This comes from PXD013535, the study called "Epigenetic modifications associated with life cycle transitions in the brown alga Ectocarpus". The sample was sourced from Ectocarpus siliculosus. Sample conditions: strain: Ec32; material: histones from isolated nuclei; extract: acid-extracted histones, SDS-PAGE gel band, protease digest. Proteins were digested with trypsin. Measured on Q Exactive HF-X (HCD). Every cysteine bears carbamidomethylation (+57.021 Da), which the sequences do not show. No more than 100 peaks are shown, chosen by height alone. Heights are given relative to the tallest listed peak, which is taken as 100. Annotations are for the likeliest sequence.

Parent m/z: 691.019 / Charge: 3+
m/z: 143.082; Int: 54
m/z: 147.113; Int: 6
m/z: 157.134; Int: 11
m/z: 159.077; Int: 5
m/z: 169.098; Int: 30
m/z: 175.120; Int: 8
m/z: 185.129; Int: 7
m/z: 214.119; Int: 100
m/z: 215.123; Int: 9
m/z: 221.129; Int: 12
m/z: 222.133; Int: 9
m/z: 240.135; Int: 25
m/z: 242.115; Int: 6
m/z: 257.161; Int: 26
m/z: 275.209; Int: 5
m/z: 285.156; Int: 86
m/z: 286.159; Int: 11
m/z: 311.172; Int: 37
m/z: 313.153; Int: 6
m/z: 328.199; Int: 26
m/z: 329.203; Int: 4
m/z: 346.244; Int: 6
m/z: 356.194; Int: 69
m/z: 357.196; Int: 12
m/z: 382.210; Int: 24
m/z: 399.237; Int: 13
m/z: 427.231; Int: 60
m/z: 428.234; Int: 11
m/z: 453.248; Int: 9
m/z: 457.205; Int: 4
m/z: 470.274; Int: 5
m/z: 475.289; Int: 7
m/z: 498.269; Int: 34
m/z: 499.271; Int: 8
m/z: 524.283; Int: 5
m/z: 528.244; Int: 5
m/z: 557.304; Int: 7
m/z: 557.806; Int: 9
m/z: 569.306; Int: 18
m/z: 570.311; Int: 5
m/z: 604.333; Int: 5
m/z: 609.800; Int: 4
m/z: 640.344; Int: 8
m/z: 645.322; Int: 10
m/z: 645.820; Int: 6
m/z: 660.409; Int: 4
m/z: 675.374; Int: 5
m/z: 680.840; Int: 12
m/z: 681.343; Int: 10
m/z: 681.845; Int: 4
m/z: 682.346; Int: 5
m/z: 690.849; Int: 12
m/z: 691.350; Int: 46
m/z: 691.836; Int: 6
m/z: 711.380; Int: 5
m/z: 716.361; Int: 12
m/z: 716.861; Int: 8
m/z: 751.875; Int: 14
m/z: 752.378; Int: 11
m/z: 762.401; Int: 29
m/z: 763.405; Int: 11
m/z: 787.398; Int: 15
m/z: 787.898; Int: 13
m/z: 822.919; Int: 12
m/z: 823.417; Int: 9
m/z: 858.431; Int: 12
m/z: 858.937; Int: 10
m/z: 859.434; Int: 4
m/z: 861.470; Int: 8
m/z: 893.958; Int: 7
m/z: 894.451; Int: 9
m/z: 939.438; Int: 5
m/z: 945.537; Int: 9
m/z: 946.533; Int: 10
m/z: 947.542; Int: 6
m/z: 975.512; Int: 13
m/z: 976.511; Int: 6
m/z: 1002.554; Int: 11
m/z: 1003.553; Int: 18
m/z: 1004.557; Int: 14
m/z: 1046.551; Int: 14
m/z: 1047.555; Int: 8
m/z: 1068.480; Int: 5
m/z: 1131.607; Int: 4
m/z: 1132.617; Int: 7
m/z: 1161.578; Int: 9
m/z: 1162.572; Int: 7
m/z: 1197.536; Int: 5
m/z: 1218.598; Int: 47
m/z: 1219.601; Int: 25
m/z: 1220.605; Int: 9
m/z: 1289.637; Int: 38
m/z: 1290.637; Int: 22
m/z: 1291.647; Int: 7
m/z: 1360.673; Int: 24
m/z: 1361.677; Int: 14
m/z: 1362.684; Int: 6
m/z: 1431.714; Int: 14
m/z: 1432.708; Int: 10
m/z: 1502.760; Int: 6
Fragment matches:
| m/z | ion |
|---|---|
| 147.11 | y1 |
| 275.21 | y2 |
| 346.24 | y3 |
| 475.29 | y4 |
| 604.33 | y5 |
| 675.37 | y6 |
| 762.40 | y7 |
| 861.47 | y8 |
| 975.51 | y9 |
| 1046.55 | y10 |
| 1161.58 | y11 |
| 1218.60 | y12 |
| 609.80 | y12^2 |
| 1289.64 | y13 |
| 645.32 | y13^2 |
| 1360.67 | y14 |
| 680.84 | y14^2 |
| 1431.71 | y15 |
| 716.36 | y15^2 |
| 1502.76 | y16 |
| 751.88 | y16^2 |
| 787.40 | y17^2 |
| 822.92 | y18^2 |
| 858.43 | y19^2 |
| 893.96 | y20^2 |
| 143.08 | b2 |
| 214.12 | b3 |
| 285.16 | b4 |
| 356.19 | b5 |
| 427.23 | b6 |
| 498.27 | b7 |
| 569.31 | b8 |
| 640.34 | b9 |
| 711.38 | b10 |
| 257.16 | a4 |
| 328.20 | a5 |
| 399.24 | a6 |
| 470.27 | a7 |
| 159.08 | int. SA |
| 215.12 | b3 M+1 |
| 286.16 | b4 M+1 |
| 329.20 | a5 M+1 |
| 357.20 | b5 M+1 |
| 428.23 | b6 M+1 |
| 499.27 | b7 M+1 |
| 570.31 | b8 M+1 |
| 645.82 | y13^2 M+1 |
| 681.34 | y14^2 M+1 |
| 681.85 | y14^2 M+2 |
| 682.35 | y14^2 M+3 |
| 716.86 | y15^2 M+1 |
| 752.38 | y16^2 M+1 |
| 763.41 | y7 M+1 |
| 787.90 | y17^2 M+1 |
| 823.42 | y18^2 M+1 |
| 858.94 | y19^2 M+1 |
| 859.43 | y19^2 M+2 |
| 894.45 | y20^2 M+1 |
| 976.51 | y9 M+1 |
| 1047.56 | y10 M+1 |
| 1162.57 | y11 M+1 |
| 1219.60 | y12 M+1 |
| 1220.61 | y12 M+2 |
| 1290.64 | y13 M+1 |
| 1291.65 | y13 M+2 |
| 1361.68 | y14 M+1 |
| 1362.68 | y14 M+2 |
| 1432.71 | y15 M+1 |
Candidate sequences:
1. AAAAAAAAAAAAGDANVSAEEAKK | 99%
Mods: none | Formula: C85H143N27O33 | Theoretical neutral mass: 2070.0342 Da | Explained intensity: 75% | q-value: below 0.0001 | Source protein: ZNF598/HEL2 PAH domain-containing protein (Esi_0638_0005, D7G5E7) | Taxon: Ectocarpus siliculosus | Observed mass: 2070.035 Da | Stretches of unproven order: none